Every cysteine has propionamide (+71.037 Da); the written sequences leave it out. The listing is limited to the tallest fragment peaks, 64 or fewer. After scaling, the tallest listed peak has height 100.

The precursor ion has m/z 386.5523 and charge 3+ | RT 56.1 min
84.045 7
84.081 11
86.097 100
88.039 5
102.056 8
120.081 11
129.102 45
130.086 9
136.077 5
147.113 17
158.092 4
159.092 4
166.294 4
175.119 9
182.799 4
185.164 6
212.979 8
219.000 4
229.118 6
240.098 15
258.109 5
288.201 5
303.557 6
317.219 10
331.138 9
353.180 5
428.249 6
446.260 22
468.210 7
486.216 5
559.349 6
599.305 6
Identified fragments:
y1 147.113
y3 317.219
y4 446.260
y5 559.349
b2 258.109
b4 486.216
b5 599.305
y1-18 129.102
y1-17 130.086
y4-18 428.249
b2-18 240.098
b3-18 353.180
b4-18 468.210
a1 102.056
int(ID) 229.118
immonium E-18 84.045
immonium K-17 84.081
immonium L/I 86.097
immonium D 88.039
Proposed peptide: EQIDIIEGIK, probability 99%
Formula: C51H88N12O18 | Calculated mass: 1156.6340 Da | Share of listed intensity explained: 79% | Residues the ladder does not order: E1-Q2, I3-D4, G8-I9

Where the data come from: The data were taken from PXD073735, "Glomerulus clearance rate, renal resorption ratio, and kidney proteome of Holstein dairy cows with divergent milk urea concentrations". Origin (species): Bos taurus. Conditions of this sample: strain: German Holstein; material: kidney cortex and medulla; medium: total mixed ration, 15% crude protein. Proteins were cut into peptides with trypsin. Tandem mass spectra were obtained on Q Exactive HF.